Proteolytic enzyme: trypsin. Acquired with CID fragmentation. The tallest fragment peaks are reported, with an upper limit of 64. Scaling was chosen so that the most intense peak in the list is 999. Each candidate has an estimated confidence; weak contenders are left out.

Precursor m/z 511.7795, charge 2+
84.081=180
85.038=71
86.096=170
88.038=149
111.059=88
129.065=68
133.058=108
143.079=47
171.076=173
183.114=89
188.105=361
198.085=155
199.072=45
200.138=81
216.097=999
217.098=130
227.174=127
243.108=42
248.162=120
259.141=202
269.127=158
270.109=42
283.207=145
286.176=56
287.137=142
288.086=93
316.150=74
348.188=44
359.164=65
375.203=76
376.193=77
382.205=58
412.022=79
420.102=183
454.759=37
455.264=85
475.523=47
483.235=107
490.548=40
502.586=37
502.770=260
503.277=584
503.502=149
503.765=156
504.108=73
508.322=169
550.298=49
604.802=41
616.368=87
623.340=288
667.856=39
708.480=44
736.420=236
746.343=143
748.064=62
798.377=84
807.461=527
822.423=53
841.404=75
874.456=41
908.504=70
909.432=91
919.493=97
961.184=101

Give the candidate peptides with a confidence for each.
NTALDFLTK - secure

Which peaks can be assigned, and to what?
{"b2": 216.097, "y7": 807.461, "a2": 188.105, "y5": 623.340, "precursor-H2O++": 502.770, "y6": 736.420, "a3": 259.141, "imm. K-NH3": 84.081, "imm. L/I": 86.096, "y4": 508.322, "b3-H2O": 269.127, "b2-H2O": 198.085, "b3": 287.137, "b2 13C": 217.098, "y2": 248.162, "y8": 908.504, "b4-H2O": 382.205, "TAL internal": 286.176, "b2-NH3": 199.072, "b3-NH3": 270.109, "y8++": 454.759}

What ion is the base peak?
m/z 216.097 represents b2, namely the first 2 residues (NT), charge 1+.

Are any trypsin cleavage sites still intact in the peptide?
No.